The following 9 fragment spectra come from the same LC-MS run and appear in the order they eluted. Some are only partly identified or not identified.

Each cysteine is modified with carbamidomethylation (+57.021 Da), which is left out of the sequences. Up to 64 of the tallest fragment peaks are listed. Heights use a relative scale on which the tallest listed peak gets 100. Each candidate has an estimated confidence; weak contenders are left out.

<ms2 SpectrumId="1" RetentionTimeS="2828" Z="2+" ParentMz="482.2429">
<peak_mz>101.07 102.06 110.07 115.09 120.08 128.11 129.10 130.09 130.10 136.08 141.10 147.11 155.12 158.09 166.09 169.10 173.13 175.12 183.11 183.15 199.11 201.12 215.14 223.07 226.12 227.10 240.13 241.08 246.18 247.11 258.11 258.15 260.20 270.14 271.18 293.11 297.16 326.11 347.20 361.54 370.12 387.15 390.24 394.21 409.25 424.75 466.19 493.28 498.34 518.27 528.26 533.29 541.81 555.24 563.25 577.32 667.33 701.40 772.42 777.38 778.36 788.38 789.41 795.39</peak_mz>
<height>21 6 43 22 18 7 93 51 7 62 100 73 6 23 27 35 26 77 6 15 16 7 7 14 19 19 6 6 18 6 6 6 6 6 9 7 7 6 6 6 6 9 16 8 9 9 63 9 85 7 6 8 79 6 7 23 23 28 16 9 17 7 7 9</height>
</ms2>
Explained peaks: 147.11 (y1), 246.18 (y2), 409.25 (y3), 667.33 (y5), 795.39 (y6), 169.10 (b2), 297.16 (b3), 555.24 (b5), 129.10 (y1-H2O), 130.09 (y1-NH3), 777.38 (y6-H2O), 778.36 (y6-NH3), 141.10 (a2), 387.15 (internal-QEE), 101.07 (imm(Q)), 102.06 (imm(E)), 136.08 (imm(Y))
Leading candidate: [+26.0157]-AAQEEYVK
Confidence: probable, 85%
Error: +0.3 ppm
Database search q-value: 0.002
From protein: Fructose-bisphosphate aldolase A (ALDOA, P04075)
Neutral mass: 962.471 Da

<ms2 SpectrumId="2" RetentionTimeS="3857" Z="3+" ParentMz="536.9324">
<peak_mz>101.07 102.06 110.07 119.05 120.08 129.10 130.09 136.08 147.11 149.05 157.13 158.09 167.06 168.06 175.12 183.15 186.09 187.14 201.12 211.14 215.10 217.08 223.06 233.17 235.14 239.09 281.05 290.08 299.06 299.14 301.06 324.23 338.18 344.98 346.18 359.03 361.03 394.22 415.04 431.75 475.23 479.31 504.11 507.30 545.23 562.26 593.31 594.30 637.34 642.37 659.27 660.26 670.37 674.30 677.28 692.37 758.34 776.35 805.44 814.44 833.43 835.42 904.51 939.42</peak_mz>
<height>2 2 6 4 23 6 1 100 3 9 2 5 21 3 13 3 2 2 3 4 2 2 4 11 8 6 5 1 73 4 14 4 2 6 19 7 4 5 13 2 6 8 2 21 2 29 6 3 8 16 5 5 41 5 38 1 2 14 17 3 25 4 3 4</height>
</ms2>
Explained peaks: 175.12 (y1), 346.18 (y3), 475.23 (y4), 562.26 (y5), 677.28 (y6), 776.35 (y7), 939.42 (y8), 394.22 (b4), 507.30 (b5), 670.37 (b6), 833.43 (b7), 158.09 (y1-NH3), 545.23 (y5-NH3), 659.27 (y6-H2O), 660.26 (y6-NH3), 758.34 (y7-H2O), 479.31 (a5), 642.37 (a6), 805.44 (a7), 215.10 (internal-VD), 217.08 (internal-SE), 102.06 (imm(E)), 136.08 (imm(Y))
Leading candidate: [+26.0157]-RGPGLYYVDSEGNR
Confidence: likely, 80%
Neutral mass: 1607.775 Da

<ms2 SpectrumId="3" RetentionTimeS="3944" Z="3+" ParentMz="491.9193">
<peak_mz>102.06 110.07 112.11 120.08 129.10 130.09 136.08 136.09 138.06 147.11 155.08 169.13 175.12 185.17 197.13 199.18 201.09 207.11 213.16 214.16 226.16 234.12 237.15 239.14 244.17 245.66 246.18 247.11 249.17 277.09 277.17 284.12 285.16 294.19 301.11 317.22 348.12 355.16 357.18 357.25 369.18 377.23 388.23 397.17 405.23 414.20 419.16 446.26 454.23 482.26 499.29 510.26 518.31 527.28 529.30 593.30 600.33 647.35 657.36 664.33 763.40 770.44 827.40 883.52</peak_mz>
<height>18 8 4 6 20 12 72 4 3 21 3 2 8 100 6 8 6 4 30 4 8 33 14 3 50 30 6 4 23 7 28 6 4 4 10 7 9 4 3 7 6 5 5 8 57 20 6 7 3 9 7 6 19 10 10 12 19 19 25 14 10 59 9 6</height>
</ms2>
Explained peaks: 147.11 (y1), 246.18 (y2), 317.22 (y3), 446.26 (y4), 593.30 (y5), 664.33 (y6), 827.40 (y7), 414.20 (y7++), 357.18 (y9+++), 277.17 (b2), 405.23 (b3), 518.31 (b4), 647.35 (b5), 129.10 (y1-H2O), 130.09 (y1-NH3), 529.30 (y5-CH4SO), 600.33 (y6-CH4SO), 763.40 (y7-CH4SO), 112.11 (a1), 249.17 (a2), 377.23 (a3), 348.12 (internal-AM[+15.9949]E), 419.16 (internal-AM[+15.9949]EA), 102.06 (imm(E)), 110.07 (imm(H)), 136.08 (imm(Y))
Leading candidate: [+26.0157]-IHQIEYAM[+15.9949]EAVK
Confidence: probable, 85%
Error: +1.8 ppm
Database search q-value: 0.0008
From protein: Proteasome subunit alpha type-1 (PSMA1, P25786)
Neutral mass: 1472.736 Da

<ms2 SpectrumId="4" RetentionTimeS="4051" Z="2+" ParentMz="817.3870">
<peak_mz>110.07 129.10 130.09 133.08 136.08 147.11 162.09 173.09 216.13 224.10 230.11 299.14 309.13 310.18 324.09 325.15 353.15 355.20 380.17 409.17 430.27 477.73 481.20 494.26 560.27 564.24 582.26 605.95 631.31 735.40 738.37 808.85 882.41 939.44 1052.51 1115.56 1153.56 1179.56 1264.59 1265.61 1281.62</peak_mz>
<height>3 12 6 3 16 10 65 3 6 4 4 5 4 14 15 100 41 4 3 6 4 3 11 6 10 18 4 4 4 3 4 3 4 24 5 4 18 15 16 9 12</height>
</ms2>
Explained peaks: 147.11 (y1), 310.18 (y2), 560.27 (y4), 631.31 (y5), 882.41 (y7), 939.44 (y8), 1052.51 (y9), 1153.56 (y10), 1281.62 (y11), 353.15 (b2), 481.20 (b3), 582.26 (b4), 129.10 (y1-H2O), 130.09 (y1-NH3), 1264.59 (y11-NH3), 564.24 (b4-H2O), 162.09 (a1), 325.15 (a2), 230.11 (internal-QT), 309.13 (internal-GNH), 380.17 (internal-GNHA), 110.07 (imm(H)), 136.08 (imm(Y))
Leading candidate: [+26.0157]-YYQTIGNHASYYK
Confidence: likely, 80%
Neutral mass: 1632.759 Da

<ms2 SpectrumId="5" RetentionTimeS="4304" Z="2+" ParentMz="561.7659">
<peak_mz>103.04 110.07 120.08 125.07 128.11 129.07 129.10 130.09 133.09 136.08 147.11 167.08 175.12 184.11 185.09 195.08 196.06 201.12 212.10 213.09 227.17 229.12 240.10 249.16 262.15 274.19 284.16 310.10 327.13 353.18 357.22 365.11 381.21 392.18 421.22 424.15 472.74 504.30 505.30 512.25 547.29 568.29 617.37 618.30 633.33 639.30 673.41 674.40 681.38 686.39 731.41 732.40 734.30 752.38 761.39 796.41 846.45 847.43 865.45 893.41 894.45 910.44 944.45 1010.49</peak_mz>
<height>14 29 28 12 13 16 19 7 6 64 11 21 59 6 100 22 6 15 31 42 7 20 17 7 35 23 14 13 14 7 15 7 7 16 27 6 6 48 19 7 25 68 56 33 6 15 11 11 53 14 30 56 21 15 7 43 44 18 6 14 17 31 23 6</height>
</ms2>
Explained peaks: 175.12 (y1), 274.19 (y2), 421.22 (y3), 568.29 (y4), 681.38 (y5), 796.41 (y6), 910.44 (y7), 213.09 (b2), 327.13 (b3), 357.22 (y3-CH4SO), 617.37 (y5-CH4SO), 732.40 (y6-CH4SO), 846.45 (y7-CH4SO), 893.41 (y7-NH3), 195.08 (b2-H2O), 310.10 (b3-NH3), 424.15 (b4-H2O), 185.09 (a2), 120.08 (imm(F))
Leading candidate: DPNN[+0.9840]LFM[+15.9949]VR
Confidence: confident, 99%
Error: -0.3 ppm
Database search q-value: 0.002
From protein: 26S proteasome non-ATPase regulatory subunit 2 (PSMD2, Q13200)
Neutral mass: 1121.517 Da

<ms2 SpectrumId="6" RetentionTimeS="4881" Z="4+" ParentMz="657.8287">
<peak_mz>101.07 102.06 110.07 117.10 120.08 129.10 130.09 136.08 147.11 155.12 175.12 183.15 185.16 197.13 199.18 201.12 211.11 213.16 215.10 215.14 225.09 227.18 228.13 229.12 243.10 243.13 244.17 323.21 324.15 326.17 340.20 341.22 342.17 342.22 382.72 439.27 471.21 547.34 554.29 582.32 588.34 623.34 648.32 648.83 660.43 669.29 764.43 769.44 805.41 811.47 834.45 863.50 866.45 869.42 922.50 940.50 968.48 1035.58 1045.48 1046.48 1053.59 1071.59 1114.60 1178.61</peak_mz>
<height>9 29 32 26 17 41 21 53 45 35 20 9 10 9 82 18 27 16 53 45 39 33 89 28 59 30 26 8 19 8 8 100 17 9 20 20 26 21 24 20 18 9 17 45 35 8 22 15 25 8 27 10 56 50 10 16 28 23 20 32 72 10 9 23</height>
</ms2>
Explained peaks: 147.11 (y1), 244.17 (y2), 341.22 (y3), 243.10 (b2), 342.17 (b3), 471.21 (b4), 129.10 (y1-H2O), 130.09 (y1-NH3), 323.21 (y3-H2O), 225.09 (b2-H2O), 324.15 (b3-H2O), 215.10 (a2), 102.06 (imm(E)), 110.07 (imm(H)), 136.08 (imm(Y))
Leading candidate: [+26.0157]-ESVELPLTHPEYYEEM[+15.9949]GIKPPK
Confidence: possible, 40%
Neutral mass: 2627.286 Da

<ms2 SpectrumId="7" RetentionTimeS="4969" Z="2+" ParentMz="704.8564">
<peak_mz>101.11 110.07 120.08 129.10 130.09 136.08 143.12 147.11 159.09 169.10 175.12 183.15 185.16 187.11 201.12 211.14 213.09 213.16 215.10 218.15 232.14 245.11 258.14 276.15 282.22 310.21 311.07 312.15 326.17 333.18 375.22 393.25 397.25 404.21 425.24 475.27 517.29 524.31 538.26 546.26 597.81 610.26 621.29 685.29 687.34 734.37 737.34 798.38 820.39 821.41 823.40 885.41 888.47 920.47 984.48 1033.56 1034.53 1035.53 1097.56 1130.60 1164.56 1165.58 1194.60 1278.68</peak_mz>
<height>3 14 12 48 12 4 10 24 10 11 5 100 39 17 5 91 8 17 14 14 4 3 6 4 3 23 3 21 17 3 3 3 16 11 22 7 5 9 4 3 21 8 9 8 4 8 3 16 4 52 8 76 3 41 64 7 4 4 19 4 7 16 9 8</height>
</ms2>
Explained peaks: 147.11 (y1), 276.15 (y2), 375.22 (y3), 538.26 (y4), 685.29 (y5), 798.38 (y6), 885.41 (y7), 984.48 (y8), 1097.56 (y9), 1194.60 (y10), 597.81 (y10++), 215.10 (b2), 312.15 (b3), 425.24 (b4), 524.31 (b5), 129.10 (y1-H2O), 130.09 (y1-NH3), 258.14 (y2-H2O), 621.29 (y5-CH4SO), 821.41 (y7-CH4SO), 920.47 (y8-CH4SO), 1033.56 (y9-CH4SO), 187.11 (a2), 397.25 (a4), 310.21 (internal-PLV), 326.17 (internal-DPL), 101.11 (imm(K))
Leading candidate: VDPLVSLM[+15.9949]M[+31.9898]VEK
Confidence: probable, 90%
Error: -0.5 ppm
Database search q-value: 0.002
From protein: 26S proteasome regulatory subunit 8 (PSMC5, P62195)
Neutral mass: 1407.698 Da

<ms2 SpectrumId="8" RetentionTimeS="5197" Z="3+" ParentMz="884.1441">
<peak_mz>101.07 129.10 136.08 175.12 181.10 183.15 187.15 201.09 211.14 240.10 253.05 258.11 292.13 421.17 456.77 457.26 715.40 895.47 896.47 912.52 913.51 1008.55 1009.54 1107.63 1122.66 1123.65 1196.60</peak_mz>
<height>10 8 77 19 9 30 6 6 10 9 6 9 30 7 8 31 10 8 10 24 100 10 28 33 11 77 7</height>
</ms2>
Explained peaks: 175.12 (y1), 715.40 (y6), 913.51 (y8), 457.26 (y8++), 1123.65 (y10), 895.47 (b7), 1008.55 (b8), 1107.63 (b9), 896.47 (y8-NH3), 1196.60 (y20-NH3++), 183.15 (internal-PI-CO), 211.14 (internal-PI), 240.10 (internal-QE-H2O), 258.11 (internal-QE), 292.13 (internal-QY), 421.17 (internal-YQE), 101.07 (imm(Q)), 136.08 (imm(Y))
Leading candidate: KLAQQYYLVYQEPIPTAQLVQ[+0.9840]R
Confidence: possible, 60%
Close rivals: KLAQQYYLVYQEPIPTAQ[+0.9840]LVQR [unlikely, 30%]
The fragments leave the site open.
From protein: Proteasome subunit alpha type-2 (PSMA2, P25787)
Neutral mass: 2649.410 Da

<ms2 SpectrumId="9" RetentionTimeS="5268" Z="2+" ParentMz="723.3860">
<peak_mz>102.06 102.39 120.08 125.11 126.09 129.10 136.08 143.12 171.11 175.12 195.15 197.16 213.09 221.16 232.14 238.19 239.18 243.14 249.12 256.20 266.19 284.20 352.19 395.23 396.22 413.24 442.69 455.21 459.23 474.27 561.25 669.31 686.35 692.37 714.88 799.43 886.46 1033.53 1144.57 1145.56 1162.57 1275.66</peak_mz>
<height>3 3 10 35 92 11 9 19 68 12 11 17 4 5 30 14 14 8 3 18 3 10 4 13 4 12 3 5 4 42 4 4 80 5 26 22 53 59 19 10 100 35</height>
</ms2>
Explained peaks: 175.12 (y1), 232.14 (y2), 474.27 (y4), 686.35 (y6), 799.43 (y7), 886.46 (y8), 1033.53 (y9), 1162.57 (y10), 1275.66 (y11), 171.11 (b1), 284.20 (b2), 413.24 (b3), 1144.57 (y10-H2O), 1145.56 (y10-NH3), 266.19 (b2-H2O), 395.23 (b3-H2O), 396.22 (b3-NH3), 143.12 (a1), 256.20 (a2), 714.88 (parent-NH3++), 213.09 (internal-PD), 243.14 (internal-IE), 455.21 (internal-PDLE), 102.06 (imm(E)), 120.08 (imm(F))
Leading candidate: [+42.0106]-KIEFSLPDLEGR
Confidence: probable, 90%
Error: +0.9 ppm
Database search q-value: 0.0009
From protein: 26S proteasome regulatory subunit 7 (PSMC2, P35998)
Neutral mass: 1444.757 Da

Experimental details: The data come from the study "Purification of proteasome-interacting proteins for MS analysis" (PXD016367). Organism: Homo sapiens. Protein cleavage by trypsin. The spectra come from Q Exactive, and fragmentation was by HCD.